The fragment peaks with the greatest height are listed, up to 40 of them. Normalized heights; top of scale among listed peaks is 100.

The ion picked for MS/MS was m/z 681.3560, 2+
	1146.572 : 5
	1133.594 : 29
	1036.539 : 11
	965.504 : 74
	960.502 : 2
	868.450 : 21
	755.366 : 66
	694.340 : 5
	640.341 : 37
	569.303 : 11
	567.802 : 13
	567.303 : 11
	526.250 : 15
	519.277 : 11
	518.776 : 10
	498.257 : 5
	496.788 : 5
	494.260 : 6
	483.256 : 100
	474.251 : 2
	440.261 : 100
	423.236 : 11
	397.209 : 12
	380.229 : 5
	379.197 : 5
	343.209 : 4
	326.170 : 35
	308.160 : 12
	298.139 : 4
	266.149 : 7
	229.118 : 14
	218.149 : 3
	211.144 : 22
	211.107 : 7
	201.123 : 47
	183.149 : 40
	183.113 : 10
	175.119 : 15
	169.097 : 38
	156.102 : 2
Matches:
* EVPAPLDAEPPAR (confidence 99%)
Mods: none; Calculated monoisotopic mass: 1360.6987 Da; Bond coverage: 10 of 12; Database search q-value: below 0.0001; Protein match: PD-(D/E)XK endonuclease-like domain-containing protein (SPO3872, Q5LLQ0)
Fragment ions:
	1146.572 : 5 unknown
	1133.594 : 29 y11
	1036.539 : 11 y10
	965.504 : 74 y9
	960.502 : 2 unknown
	868.450 : 21 y8
	755.366 : 66 y7
	694.340 : 5 unknown
	640.341 : 37 y6
	569.303 : 11 y5
	567.802 : 13 y11^2 isotope
	567.303 : 11 y11^2
	526.250 : 15 int. PLDAE
	519.277 : 11 y10^2 isotope
	518.776 : 10 y10^2
	498.257 : 5 unknown
	496.788 : 5 unknown
	494.260 : 6 b5
	483.256 : 100 y9^2
	474.251 : 2 y9-18^2
	440.261 : 100 y4
	423.236 : 11 y4-17
	397.209 : 12 b4
	380.229 : 5 unknown
	379.197 : 5 b4-18
	343.209 : 4 y3
	326.170 : 35 b3
	308.160 : 12 b3-18
	298.139 : 4 int. AEP
	266.149 : 7 int. PAP
	229.118 : 14 b2
	218.149 : 3 unknown
	211.144 : 22 int. PL
	211.107 : 7 b2-18
	201.123 : 47 a2
	183.149 : 40 int. PL-28
	183.113 : 10 unknown
	175.119 : 15 y1
	169.097 : 38 int. PA
	156.102 : 2 unknown

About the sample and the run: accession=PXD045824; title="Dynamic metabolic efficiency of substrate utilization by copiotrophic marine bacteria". Species in the dataset: Alteromonas macleodii and Ruegeria pomeroyi DSS-3. The sample: strain: DSS-3; material: cells; medium: acetate. Digestion protease: trypsin. The instrument used was Orbitrap Fusion.